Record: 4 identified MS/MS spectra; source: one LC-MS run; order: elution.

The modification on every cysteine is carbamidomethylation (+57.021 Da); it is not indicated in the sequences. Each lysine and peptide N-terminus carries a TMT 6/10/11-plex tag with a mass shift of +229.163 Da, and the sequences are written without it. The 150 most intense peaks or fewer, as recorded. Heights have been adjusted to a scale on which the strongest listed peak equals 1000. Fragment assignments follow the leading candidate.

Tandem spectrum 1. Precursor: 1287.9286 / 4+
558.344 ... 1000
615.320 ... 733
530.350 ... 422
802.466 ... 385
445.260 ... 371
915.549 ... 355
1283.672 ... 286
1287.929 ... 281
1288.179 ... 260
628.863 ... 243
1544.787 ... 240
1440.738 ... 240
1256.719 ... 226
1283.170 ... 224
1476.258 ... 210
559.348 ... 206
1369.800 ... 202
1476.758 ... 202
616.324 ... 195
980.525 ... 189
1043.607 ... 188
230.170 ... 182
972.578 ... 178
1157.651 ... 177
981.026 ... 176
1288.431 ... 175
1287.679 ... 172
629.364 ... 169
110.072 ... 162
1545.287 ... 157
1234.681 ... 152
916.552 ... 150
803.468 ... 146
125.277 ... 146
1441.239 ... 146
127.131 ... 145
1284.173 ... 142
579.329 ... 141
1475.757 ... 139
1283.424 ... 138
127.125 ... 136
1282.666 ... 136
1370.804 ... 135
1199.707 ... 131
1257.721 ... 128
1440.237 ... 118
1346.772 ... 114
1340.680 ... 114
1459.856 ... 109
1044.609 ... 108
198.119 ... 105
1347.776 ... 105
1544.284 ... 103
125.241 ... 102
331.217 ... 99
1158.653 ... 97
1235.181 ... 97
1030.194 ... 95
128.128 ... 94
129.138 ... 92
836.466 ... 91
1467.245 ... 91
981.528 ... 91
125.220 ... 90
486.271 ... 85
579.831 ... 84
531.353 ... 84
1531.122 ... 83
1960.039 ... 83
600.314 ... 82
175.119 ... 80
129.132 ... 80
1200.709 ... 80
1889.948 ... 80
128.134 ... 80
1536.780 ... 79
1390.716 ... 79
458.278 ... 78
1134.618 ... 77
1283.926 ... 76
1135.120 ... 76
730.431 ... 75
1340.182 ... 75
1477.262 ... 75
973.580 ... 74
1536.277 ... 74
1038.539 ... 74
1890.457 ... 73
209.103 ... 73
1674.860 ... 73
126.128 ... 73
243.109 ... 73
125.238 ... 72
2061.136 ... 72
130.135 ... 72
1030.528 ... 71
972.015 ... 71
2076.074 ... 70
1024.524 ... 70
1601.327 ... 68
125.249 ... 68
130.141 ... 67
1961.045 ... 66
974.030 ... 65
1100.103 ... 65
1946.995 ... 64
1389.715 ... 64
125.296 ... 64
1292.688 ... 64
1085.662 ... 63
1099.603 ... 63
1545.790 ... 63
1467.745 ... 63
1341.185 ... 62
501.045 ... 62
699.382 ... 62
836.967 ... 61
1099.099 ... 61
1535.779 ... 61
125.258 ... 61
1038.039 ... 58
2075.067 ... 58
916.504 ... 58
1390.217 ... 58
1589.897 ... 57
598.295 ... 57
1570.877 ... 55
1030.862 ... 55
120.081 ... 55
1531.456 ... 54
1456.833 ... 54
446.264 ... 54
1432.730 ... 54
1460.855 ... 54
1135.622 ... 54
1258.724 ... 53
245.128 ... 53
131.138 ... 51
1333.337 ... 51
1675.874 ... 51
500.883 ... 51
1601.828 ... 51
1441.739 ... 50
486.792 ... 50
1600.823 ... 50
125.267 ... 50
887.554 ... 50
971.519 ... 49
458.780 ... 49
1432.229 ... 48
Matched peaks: 175.12 y1 | 615.32 y5 | 972.58 y6 | 486.79 y6++ | 1085.66 y7 | 1199.71 y8 | 1346.77 y9 | 1459.86 y10 | 730.43 y10++ | 1960.04 y14 | 980.53 y14++ | 2075.07 y15 | 1038.04 y15++ | 1282.67 y19++ | 1340.18 y20++ | 1389.72 y21++ | 1440.24 y22++ | 1475.76 y23++ | 1544.28 y24++ | 1600.82 y25++ | 331.22 b1 | 445.26 b2 | 558.34 b3 | 802.47 b5 | 915.55 b6 | 1043.61 b7 | 1157.65 b8 | 1256.72 b9 | 1369.80 b10 | 1456.83 b11 | 1570.88 b12 | 1099.10 b17++ | 1134.62 b18++ | 1234.68 b20++ | 598.30 y5-NH3 | 971.52 y14-H2O++ | 972.02 y14-NH3++ | 1467.25 y23-NH3++ | 530.35 a3 | 887.55 a6 | 209.10 internal HA | 243.11 internal QN | 245.13 internal PF | 486.27 internal PFLQ | 600.31 internal PFLQN | 699.38 internal PFLQNV | 110.07 immonium H | 120.08 immonium F | 230.17 intact tag | 126.13 tag reporter | 127.13 tag reporter | 127.13 tag reporter | 128.13 tag reporter | 128.13 tag reporter | 129.13 tag reporter | 129.14 tag reporter | 130.14 tag reporter | 130.14 tag reporter | 131.14 tag reporter | 446.26 b2 isotope | 531.35 a3 isotope | 559.35 b3 isotope | 616.32 y5 isotope | 803.47 b5 isotope | 916.55 b6 isotope | 973.58 y6 isotope | 981.03 y14++ isotope | 981.53 y14++ 2nd isotope | 1038.54 y15++ isotope | 1044.61 b7 isotope | 1099.60 b17++ isotope | 1100.10 b17++ 2nd isotope | 1135.12 b18++ isotope | 1135.62 b18++ 2nd isotope | 1158.65 b8 isotope | 1200.71 y8 isotope | 1235.18 b20++ isotope | 1257.72 b9 isotope | 1258.72 b9 2nd isotope | 1283.17 y19++ isotope | 1283.67 y19++ 2nd isotope | 1284.17 y19++ 3rd isotope | 1340.68 y20++ isotope | 1341.19 y20++ 2nd isotope | 1347.78 y9 isotope | 1370.80 b10 isotope | 1390.22 y21++ isotope | 1390.72 y21++ 2nd isotope | 1440.74 y22++ isotope | 1441.24 y22++ 2nd isotope | 1441.74 y22++ 3rd isotope | 1460.86 y10 isotope | 1467.75 y23-NH3++ isotope | 1476.26 y23++ isotope | 1476.76 y23++ 2nd isotope | 1477.26 y23++ 3rd isotope | 1544.79 y24++ isotope | 1545.29 y24++ 2nd isotope | 1545.79 y24++ 3rd isotope | 1601.33 y25++ isotope | 1601.83 y25++ 2nd isotope | 1961.05 y14 isotope | 2076.07 y15 isotope
Sequence: TNIPFLQNVLSNTQFLHATVDTQFIDENQELFNLKPTQNR picked at isotope +2 (99%)
Monoisotopic mass: 5145.6929 Da; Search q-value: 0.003; Source protein: Pyruvate carboxylase (pc, A0A8C5FNX4); Position in protein: 502-541; Observed mass: 5147.685 Da (M+2 peak)

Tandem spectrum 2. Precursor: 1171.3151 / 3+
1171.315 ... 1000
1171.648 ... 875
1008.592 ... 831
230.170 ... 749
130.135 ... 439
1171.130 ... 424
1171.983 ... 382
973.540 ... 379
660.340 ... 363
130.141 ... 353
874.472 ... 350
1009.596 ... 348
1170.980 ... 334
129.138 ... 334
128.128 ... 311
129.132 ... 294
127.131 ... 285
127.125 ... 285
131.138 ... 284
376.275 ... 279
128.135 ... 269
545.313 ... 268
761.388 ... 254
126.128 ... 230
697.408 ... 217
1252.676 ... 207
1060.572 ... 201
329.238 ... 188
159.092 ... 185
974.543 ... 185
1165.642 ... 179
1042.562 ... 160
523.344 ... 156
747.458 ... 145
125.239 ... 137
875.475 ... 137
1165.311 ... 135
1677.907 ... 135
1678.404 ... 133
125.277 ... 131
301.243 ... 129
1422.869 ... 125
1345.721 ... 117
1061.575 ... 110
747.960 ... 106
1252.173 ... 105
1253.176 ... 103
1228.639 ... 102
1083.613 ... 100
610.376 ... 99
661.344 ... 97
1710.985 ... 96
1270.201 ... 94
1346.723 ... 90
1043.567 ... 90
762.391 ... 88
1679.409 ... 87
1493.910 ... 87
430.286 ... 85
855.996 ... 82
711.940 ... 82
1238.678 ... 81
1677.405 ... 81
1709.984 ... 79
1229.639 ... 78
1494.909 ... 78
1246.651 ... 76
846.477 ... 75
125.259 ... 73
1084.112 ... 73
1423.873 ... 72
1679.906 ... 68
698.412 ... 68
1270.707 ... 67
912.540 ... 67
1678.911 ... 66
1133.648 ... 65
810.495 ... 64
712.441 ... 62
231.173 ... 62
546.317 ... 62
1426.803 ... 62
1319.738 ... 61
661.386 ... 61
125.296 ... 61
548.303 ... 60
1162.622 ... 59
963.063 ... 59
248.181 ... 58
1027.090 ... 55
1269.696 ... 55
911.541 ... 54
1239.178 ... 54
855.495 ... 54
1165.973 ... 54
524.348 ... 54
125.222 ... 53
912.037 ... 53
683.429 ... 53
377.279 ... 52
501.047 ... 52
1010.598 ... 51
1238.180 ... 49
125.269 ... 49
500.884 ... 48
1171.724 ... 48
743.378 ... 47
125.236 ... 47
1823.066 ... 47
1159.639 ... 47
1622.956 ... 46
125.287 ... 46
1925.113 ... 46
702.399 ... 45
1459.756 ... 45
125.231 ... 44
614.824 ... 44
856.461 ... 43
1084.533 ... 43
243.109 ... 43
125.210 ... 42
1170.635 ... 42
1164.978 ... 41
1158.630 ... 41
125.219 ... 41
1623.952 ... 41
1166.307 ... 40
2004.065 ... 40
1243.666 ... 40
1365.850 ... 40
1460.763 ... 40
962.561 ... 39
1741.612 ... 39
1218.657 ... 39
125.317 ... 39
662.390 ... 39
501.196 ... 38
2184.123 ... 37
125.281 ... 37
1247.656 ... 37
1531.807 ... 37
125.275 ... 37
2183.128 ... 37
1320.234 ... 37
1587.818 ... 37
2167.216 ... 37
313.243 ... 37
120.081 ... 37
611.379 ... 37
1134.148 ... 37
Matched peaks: 376.28 y1 | 523.34 y2 | 610.38 y3 | 697.41 y4 | 810.50 y5 | 911.54 y6 | 1008.59 y7 | 1365.85 y8 | 683.43 y8++ | 1422.87 y9 | 711.94 y9++ | 1493.91 y10 | 747.46 y10++ | 1622.96 y11 | 1709.98 y12 | 855.50 y12++ | 1823.07 y13 | 962.56 y14++ | 1083.61 y16++ | 1269.70 y19++ | 1061.58 y25+++ | 329.24 b1 | 430.29 b2 | 545.31 b3 | 660.34 b4 | 761.39 b5 | 874.47 b6 | 973.54 b7 | 1060.57 b8 | 1246.65 b9 | 1345.72 b10 | 1459.76 b11 | 1587.82 b12 | 1252.17 b19++ | 743.38 b5-H2O | 856.46 b6-H2O | 1042.56 b8-H2O | 1228.64 b9-H2O | 1243.67 b19-NH3++ | 301.24 a1 | 846.48 a6 | 1218.66 a9 | 1164.98 precursor-H2O+++ | 1165.31 precursor-NH3+++ | 1170.98 precursor+++ | 243.11 internal NQ | 120.08 immonium F | 159.09 immonium W | 230.17 intact tag | 126.13 tag reporter | 127.13 tag reporter | 127.13 tag reporter | 128.13 tag reporter | 128.14 tag reporter | 129.13 tag reporter | 129.14 tag reporter | 130.14 tag reporter | 130.14 tag reporter | 131.14 tag reporter | 231.17 intact tag isotope | 377.28 y1 isotope | 524.35 y2 isotope | 546.32 b3 isotope | 611.38 y3 isotope | 661.34 b4 isotope | 698.41 y4 isotope | 712.44 y9++ isotope | 747.96 y10++ isotope | 762.39 b5 isotope | 856.00 y12++ isotope | 875.48 b6 isotope | 912.54 y6 isotope | 963.06 y14++ isotope | 974.54 b7 isotope | 1009.60 y7 isotope | 1010.60 y7 2nd isotope | 1043.57 b8-H2O isotope | 1084.11 y16++ isotope | 1165.64 precursor-NH3+++ isotope | 1165.97 precursor-NH3+++ 2nd isotope | 1166.31 precursor-NH3+++ 3rd isotope | 1171.32 precursor+++ isotope | 1171.65 precursor+++ 2nd isotope | 1171.98 precursor+++ 3rd isotope | 1229.64 b9-H2O isotope | 1247.66 b9 isotope | 1252.68 b19++ isotope | 1253.18 b19++ 2nd isotope | 1270.20 y19++ isotope | 1270.71 y19++ 2nd isotope | 1346.72 b10 isotope | 1423.87 y9 isotope | 1460.76 b11 isotope | 1494.91 y10 isotope | 1623.95 y11 isotope | 1710.99 y12 isotope
Sequence: VTDDTIVSWVNQTLSEAGKPTISSFK picked at isotope +1 (98%)
Monoisotopic mass: 3509.9226 Da; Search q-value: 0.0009; Observed mass: 3510.923 Da (M+1 peak)

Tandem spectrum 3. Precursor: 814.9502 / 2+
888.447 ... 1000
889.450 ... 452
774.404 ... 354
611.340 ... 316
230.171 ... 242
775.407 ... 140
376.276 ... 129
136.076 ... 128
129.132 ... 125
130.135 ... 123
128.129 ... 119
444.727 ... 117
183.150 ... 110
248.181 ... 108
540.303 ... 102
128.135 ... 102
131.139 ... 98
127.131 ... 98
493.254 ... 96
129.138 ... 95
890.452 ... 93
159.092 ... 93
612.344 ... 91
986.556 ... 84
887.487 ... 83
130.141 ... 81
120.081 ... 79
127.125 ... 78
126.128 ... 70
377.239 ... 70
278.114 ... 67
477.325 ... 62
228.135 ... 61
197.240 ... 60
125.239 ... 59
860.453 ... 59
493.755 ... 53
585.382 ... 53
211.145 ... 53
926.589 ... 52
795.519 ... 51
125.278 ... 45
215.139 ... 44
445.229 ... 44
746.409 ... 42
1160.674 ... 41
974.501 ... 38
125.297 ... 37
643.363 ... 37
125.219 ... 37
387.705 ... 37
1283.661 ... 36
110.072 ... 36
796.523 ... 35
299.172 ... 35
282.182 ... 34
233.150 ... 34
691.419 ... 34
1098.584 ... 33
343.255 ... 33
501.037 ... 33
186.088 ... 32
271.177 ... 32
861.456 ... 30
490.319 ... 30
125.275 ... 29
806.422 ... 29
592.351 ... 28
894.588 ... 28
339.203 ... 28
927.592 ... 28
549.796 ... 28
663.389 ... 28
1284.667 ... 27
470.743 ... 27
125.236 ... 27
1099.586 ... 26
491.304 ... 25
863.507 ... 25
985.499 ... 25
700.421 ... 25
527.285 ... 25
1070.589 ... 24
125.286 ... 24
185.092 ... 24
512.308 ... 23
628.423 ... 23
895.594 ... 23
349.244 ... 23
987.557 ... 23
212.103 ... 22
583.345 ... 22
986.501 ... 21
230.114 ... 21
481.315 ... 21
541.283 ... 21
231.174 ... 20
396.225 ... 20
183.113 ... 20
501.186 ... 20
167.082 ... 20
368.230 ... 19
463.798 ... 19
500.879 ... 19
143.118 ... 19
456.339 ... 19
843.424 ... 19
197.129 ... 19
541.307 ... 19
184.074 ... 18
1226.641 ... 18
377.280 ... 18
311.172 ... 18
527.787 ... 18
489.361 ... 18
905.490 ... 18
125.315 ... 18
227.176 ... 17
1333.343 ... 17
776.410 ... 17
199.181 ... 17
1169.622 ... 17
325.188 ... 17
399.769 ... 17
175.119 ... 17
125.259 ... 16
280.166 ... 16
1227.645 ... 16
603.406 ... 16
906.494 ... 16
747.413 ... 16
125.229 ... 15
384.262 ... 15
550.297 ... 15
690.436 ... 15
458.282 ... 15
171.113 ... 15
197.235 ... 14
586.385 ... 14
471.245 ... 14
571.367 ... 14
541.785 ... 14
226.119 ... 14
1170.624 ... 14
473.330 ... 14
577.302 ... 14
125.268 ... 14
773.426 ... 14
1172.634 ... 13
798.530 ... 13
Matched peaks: 233.15 y2 | 377.24 b1 | 540.30 b2 | 611.34 b3 | 774.40 b4 | 888.45 b5 | 985.50 b6 | 1098.58 b7 | 1169.62 b8 | 1226.64 b9 | 1283.66 b10 | 215.14 y2-H2O | 349.24 a1 | 512.31 a2 | 583.35 a3 | 746.41 a4 | 860.45 a5 | 1070.59 a7 | 143.12 internal GL-CO | 171.11 internal GL | 183.15 internal PL-CO | 186.09 internal AGG | 199.18 internal LL-CO | 211.15 internal PL | 212.10 internal NP | 227.18 internal LL | 228.14 internal GGL | 278.11 internal YN | 282.18 internal PLA | 299.17 internal LAGG | 325.19 internal NPL | 339.20 internal PLAG | 396.23 internal NPLA | 120.08 immonium F | 136.08 immonium Y | 230.17 intact tag | 126.13 tag reporter | 127.13 tag reporter | 127.13 tag reporter | 128.13 tag reporter | 128.14 tag reporter | 129.13 tag reporter | 129.14 tag reporter | 130.14 tag reporter | 130.14 tag reporter | 131.14 tag reporter | 231.17 intact tag isotope | 541.31 b2 isotope | 612.34 b3 isotope | 747.41 a4 isotope | 775.41 b4 isotope | 776.41 b4 2nd isotope | 861.46 a5 isotope | 889.45 b5 isotope | 890.45 b5 2nd isotope | 986.50 b6 isotope | 1099.59 b7 isotope | 1170.62 b8 isotope | 1227.65 b9 isotope | 1284.67 b10 isotope
Sequence: FYAYNPLAGGLLT (99%)
Monoisotopic mass: 1627.8813 Da; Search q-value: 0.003; Source protein: Aldo-keto reductase family 7, member A3 (aflatoxin aldehyde reductase) (akr7a3, A0A8C4YXL0); Position in protein: 217-229; Observed mass: 1627.886 Da

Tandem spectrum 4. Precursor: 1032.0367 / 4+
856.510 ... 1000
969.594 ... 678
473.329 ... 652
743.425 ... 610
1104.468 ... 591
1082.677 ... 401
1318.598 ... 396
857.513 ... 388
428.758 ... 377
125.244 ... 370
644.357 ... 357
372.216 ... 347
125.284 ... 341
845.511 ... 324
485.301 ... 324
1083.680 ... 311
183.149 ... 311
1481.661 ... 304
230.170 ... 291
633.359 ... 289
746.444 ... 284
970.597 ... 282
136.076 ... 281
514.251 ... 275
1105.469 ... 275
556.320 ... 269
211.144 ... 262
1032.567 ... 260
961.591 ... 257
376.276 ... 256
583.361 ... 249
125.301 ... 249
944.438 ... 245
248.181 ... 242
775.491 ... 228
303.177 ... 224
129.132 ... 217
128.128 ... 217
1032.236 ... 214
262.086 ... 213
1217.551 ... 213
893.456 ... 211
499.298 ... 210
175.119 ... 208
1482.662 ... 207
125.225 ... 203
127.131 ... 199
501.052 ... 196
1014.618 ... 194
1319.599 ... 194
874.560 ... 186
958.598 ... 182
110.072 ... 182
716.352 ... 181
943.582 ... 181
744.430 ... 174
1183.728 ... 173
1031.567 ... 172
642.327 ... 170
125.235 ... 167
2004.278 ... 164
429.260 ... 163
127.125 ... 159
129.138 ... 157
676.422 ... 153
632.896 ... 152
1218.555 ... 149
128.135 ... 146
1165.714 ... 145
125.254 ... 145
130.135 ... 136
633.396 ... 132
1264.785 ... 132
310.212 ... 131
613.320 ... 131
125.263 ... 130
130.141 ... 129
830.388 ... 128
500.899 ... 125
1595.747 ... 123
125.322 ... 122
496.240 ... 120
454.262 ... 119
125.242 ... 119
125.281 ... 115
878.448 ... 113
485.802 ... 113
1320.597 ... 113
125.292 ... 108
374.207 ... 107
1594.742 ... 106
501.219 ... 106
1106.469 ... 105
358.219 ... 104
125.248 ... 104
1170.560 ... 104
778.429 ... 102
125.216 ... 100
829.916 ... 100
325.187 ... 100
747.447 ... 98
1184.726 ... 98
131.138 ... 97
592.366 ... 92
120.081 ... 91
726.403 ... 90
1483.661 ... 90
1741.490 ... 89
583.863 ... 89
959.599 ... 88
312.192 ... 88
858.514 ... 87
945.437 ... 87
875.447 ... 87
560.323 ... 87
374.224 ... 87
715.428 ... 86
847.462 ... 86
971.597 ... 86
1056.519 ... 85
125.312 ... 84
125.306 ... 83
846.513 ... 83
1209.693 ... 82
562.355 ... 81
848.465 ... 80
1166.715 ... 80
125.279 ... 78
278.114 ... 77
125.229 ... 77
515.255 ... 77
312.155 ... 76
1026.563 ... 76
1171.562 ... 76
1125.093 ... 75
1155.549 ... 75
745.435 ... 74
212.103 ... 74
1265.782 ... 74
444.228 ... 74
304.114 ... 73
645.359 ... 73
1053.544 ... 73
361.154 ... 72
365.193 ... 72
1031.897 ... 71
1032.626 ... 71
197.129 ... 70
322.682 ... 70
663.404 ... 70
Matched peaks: 175.12 y1 | 303.18 y2 | 499.30 y4 | 556.32 y5 | 716.35 y6 | 830.39 y7 | 944.44 y8 | 1104.47 y9 | 1217.55 y10 | 1318.60 y11 | 1481.66 y12 | 1594.74 y13 | 644.36 b4 | 743.43 b5 | 856.51 b6 | 969.59 b7 | 1082.68 b8 | 1183.73 b9 | 726.40 b5-NH3 | 1165.71 b9-H2O | 1264.79 b10-H2O | 715.43 a5 | 304.11 internal TSD | 312.19 internal PIT | 325.19 internal NPI | 361.15 internal VM[+15.9949]N | 374.21 internal PIY | 514.25 internal PITSD | 613.32 internal PITSDV | 136.08 immonium Y | 230.17 intact tag | 127.13 tag reporter | 127.13 tag reporter | 128.13 tag reporter | 128.14 tag reporter | 129.13 tag reporter | 129.14 tag reporter | 130.14 tag reporter | 130.14 tag reporter | 131.14 tag reporter | 515.26 internal PITSD isotope | 645.36 b4 isotope | 744.43 b5 isotope | 745.44 b5 2nd isotope | 857.51 b6 isotope | 858.51 b6 2nd isotope | 945.44 y8 isotope | 970.60 b7 isotope | 971.60 b7 2nd isotope | 1083.68 b8 isotope | 1105.47 y9 isotope | 1106.47 y9 2nd isotope | 1166.72 b9-H2O isotope | 1184.73 b9 isotope | 1218.56 y10 isotope | 1265.78 b10-H2O isotope | 1319.60 y11 isotope | 1320.60 y11 2nd isotope | 1482.66 y12 isotope | 1483.66 y12 2nd isotope | 1595.75 y13 isotope
Sequence: SVNNVLLLTVM[+15.9949]NPIYPITSDVLYTICNNCGPVQR picked at isotope +2 (90%) or SVNNVLLLTVM[+15.9949]N[+0.9840]PIYPITSDVLYTICNNCGPVQR picked at isotope +1 (10%)
Deamidation and a 13C precursor both add about 1 Da.
Monoisotopic mass: 4122.1155 Da; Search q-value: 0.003; Source protein: Heteroous nuclear ribonucleoprotein L (hnrnpl, A0A8C5C7S4); Position in protein: 137-170; Observed mass: 4124.118 Da (M+2 peak)

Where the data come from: The sample derives from Gadus morhua. Conditions of this sample: material: liver. Peptides were produced with trypsin as the protease. Instrument: Q Exactive; fragmentation: HCD.